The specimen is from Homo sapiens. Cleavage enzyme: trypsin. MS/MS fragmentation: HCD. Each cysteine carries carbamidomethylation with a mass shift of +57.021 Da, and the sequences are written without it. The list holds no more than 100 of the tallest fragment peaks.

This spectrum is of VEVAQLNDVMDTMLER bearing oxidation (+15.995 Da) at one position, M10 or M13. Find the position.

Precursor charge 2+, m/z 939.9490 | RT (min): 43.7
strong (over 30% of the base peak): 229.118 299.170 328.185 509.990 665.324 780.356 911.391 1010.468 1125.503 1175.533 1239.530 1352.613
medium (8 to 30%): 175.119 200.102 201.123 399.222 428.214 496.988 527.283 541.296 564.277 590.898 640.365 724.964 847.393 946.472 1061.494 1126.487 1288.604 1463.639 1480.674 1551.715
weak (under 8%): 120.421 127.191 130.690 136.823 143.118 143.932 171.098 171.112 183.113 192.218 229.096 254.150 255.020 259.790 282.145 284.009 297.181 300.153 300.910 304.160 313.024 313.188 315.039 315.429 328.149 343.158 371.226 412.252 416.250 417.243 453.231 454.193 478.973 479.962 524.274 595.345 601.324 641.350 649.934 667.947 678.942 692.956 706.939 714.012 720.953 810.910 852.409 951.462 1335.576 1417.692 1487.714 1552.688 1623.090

The peptide is VEVAQLNDVMDTM(ox)LER, with the modification on M13. M13, not M10, is consistent with y4 at 564.277, y5 at 665.324 and y6 at 780.356.

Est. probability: 99%
Peak identities: 143.118 -> VA-CO internal, 171.112 -> VA internal, 175.119 -> y1, 200.102 -> AQ internal, 201.123 -> a2, 229.118 -> b2, 282.145 -> EVA-H2O internal, 299.170 -> VAQ internal, 300.153 -> EVA internal, 304.160 -> y2, 313.188 -> AQL internal, 328.185 -> b3, 343.158 -> LND internal, 371.226 -> a4, 399.222 -> b4, 412.252 -> VAQL internal, 417.243 -> y3, 428.214 -> EVAQ internal, 527.283 -> b5, 564.277 -> y4, 601.324 -> y5-CH4SO, 640.365 -> b6, 665.324 -> y5, 780.356 -> y6, 847.393 -> y7-CH4SO, 852.409 -> b8-NH3, 911.391 -> y7, 951.462 -> b9-NH3, 1010.468 -> y8, 1061.494 -> y9-CH4SO, 1125.503 -> y9, 1175.533 -> y10-CH4SO, 1239.530 -> y10, 1335.576 -> y11-NH3, 1352.613 -> y11, 1463.639 -> y12-NH3, 1480.674 -> y12, 1487.714 -> y13-CH4SO, 1551.715 -> y13